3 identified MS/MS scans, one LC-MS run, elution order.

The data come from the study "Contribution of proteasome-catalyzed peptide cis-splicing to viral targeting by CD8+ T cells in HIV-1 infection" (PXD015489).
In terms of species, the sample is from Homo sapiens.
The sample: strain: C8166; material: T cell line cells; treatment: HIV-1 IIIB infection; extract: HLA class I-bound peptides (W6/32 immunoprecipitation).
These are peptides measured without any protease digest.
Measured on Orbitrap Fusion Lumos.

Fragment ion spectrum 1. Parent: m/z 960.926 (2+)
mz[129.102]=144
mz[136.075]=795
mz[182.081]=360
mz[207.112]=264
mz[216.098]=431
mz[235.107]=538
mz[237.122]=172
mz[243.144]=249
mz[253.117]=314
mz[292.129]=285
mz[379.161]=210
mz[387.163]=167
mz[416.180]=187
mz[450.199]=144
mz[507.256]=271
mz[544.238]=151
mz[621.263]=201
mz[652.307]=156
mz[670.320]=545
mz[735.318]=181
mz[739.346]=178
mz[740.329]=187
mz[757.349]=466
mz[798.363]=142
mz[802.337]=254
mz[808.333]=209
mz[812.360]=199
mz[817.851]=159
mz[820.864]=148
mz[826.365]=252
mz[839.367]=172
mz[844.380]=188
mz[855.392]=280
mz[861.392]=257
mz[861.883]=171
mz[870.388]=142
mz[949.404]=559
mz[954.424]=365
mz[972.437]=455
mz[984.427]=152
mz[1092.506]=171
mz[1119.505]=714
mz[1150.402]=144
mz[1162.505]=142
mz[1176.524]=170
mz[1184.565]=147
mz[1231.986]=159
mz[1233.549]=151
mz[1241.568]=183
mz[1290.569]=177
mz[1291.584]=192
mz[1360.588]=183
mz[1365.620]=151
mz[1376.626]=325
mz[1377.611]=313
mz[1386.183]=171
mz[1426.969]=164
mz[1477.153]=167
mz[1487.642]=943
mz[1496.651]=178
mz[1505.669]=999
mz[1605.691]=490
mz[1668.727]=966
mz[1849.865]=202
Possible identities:
1) YTNKYSSQFGGGSQYAY (99%)
PTMs: none | Intensity explained: 68% | Source protein: Eukaryotic translation initiation factor 3 subunit D (EIF3D, O15371) | Organism: Homo sapiens | Stretches of unproven order: Y1-N3
Identified fragments: 182.081 y1, 253.117 y2, 416.180 y3, 544.238 y4, 802.337 y8, 949.404 y9, 379.161 b3, 507.256 b4, 670.320 b5, 757.349 b6, 844.380 b7, 972.437 b8, 1119.505 b9, 1176.524 b10, 1233.549 b11, 1290.569 b12, 1377.611 b13, 1505.669 b14, 1668.727 b15, 870.388 b16++, 235.107 y2-H2O, 652.307 b5-H2O, 739.346 b6-H2O, 740.329 b6-NH3, 826.365 b7-H2O, 954.424 b8-H2O, 1360.588 b13-NH3, 1487.642 b14-H2O, 237.122 a2, 216.098 internal TN, 243.144 internal NK, 292.129 internal QY, 450.199 internal SSQF, 136.075 imm. Y

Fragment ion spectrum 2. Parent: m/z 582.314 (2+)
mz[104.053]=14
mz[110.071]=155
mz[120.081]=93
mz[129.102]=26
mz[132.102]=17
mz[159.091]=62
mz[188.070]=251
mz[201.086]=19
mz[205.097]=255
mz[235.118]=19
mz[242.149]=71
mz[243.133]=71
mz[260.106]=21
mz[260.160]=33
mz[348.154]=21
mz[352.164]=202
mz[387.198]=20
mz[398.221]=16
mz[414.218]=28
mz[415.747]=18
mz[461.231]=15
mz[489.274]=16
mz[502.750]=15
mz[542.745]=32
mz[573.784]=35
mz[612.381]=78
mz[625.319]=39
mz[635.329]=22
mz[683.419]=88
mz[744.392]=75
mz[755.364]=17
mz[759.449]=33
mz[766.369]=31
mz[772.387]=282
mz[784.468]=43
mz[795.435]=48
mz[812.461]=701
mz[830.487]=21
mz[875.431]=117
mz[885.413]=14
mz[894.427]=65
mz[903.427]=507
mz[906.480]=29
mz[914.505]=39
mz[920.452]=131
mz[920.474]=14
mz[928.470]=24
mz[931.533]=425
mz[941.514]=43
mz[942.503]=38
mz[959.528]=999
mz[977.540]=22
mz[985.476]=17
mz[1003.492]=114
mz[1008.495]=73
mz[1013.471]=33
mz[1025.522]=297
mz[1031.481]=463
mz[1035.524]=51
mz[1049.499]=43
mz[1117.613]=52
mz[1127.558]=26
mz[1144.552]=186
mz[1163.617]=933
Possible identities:
1) KERVVAEFW (99%)
PTMs: none | Intensity explained: 53% | Source protein: N-acetyltransferase ESCO2 (ESCO2, Q56NI9) | Organism: Homo sapiens | Stretches of unproven order: R3-V5
Identified fragments: 205.097 y1, 352.164 y2, 906.480 y7, 1035.524 y8, 612.381 b5, 683.419 b6, 812.461 b7, 959.528 b8, 795.435 b7-NH3, 398.221 b7-NH3++, 941.514 b8-H2O, 942.503 b8-NH3, 784.468 a7, 931.533 a8, 1163.617 precursor, 348.154 internal AEF, 120.081 imm. F, 159.091 imm. W
Likely also present: HPRAYFMQL (2+, m/z 581.80): 132.102 y1, 235.118 b2, 260.160 y2, 625.319 b5, 772.387 b6, 903.427 b7, 928.470 y7, 1025.522 y8, 1031.481 b8

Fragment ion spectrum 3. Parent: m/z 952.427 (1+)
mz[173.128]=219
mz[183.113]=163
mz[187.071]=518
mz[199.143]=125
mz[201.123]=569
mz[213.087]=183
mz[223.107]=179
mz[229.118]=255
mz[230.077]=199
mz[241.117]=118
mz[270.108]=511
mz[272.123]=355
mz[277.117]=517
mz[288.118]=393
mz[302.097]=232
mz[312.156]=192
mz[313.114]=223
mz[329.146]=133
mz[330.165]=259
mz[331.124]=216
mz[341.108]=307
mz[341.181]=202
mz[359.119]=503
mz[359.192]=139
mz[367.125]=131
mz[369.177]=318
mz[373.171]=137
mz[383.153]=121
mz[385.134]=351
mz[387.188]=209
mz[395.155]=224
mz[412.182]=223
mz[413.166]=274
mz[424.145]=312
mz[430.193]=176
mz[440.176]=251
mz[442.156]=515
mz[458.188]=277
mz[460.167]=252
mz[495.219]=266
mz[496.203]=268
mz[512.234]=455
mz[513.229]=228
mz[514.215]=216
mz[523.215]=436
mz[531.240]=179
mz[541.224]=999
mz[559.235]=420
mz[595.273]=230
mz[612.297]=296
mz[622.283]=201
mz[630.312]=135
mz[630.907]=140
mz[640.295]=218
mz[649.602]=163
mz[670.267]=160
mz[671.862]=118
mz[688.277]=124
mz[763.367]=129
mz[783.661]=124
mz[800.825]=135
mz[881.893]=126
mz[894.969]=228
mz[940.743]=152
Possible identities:
1) EGVSGEEVF (95%)
PTMs: none | Intensity explained: 18% | Source protein: Sarcoplasmic reticulum histidine-rich calcium-binding protein (HRC, P23327) | Organism: Homo sapiens | Stretches of unproven order: E1-G2, V3-S4, V8-F9
Identified fragments: 187.071 b2, 373.171 b4, 430.193 b5, 559.235 b6, 688.277 b7, 412.182 b5-H2O, 541.224 b6-H2O, 670.267 b7-H2O, 531.240 a6